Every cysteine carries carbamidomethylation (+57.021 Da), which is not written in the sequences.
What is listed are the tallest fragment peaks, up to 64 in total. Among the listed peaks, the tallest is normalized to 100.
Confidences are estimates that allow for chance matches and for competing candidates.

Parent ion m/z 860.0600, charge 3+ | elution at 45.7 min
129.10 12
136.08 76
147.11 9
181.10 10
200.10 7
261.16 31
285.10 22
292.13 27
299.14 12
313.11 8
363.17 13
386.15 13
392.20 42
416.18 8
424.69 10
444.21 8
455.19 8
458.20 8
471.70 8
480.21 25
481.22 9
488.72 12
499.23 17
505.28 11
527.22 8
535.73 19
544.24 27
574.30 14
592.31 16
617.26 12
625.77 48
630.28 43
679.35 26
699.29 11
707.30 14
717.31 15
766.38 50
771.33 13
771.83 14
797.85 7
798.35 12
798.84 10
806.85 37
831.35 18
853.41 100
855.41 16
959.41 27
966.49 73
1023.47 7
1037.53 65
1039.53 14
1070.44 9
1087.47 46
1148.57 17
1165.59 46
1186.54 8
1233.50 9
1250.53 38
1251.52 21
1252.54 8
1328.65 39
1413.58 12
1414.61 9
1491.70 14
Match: M(ox)HTLMSNQQYYQALSSSSIMNK [good, 90%]
Modified residues: oxidation on M1; Elemental formula: C108H172N30O37S3; Monoisotopic mass: 2577.1662 Da; Precursor mass error: -3.1 ppm; From protein: Tropomodulin-1 (TMOD1, P28289); Position in protein: 137-158; Measured neutral mass: 2577.158 Da; Residues the ladder does not order: M1-H2
Fragment matches: 129.10 is y1-H2O, 136.08 is immonium Y, 147.11 is y1, 200.10 is internal-QA, 261.16 is y2, 285.10 is b2, 292.13 is internal-QY, 363.17 is internal-YQA, 386.15 is b3, 392.20 is y3, 416.18 is b7²⁺, 455.19 is internal-QYY, 458.20 is internal-SNQQ, 471.70 is b8-NH3²⁺, 480.21 is b8²⁺, 481.22 is b4-H2O, 499.23 is b4, 505.28 is y4, 535.73 is b9-NH3²⁺, 544.24 is b9²⁺, 592.31 is y5, 617.26 is b10-NH3²⁺, 625.77 is b10²⁺, 630.28 is b5, 679.35 is y6, 707.30 is b11²⁺, 717.31 is b6, 766.38 is y7, 771.33 is b12²⁺, 771.83 is b12²⁺ iso1, 797.85 is b13-H2O²⁺, 798.35 is b13-H2O²⁺ iso1, 806.85 is b13²⁺, 831.35 is b7, 853.41 is y8, 959.41 is b8, 966.49 is y9, 1023.47 is b9-CH4SO, 1037.53 is y10, 1070.44 is b9-NH3, 1087.47 is b9, 1148.57 is y11-NH3, 1165.59 is y11, 1186.54 is b10-CH4SO, 1233.50 is b10-NH3, 1250.53 is b10, 1328.65 is y12, 1413.58 is b11

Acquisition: Species sampled: Homo sapiens. Spectra were acquired by HCD fragmentation.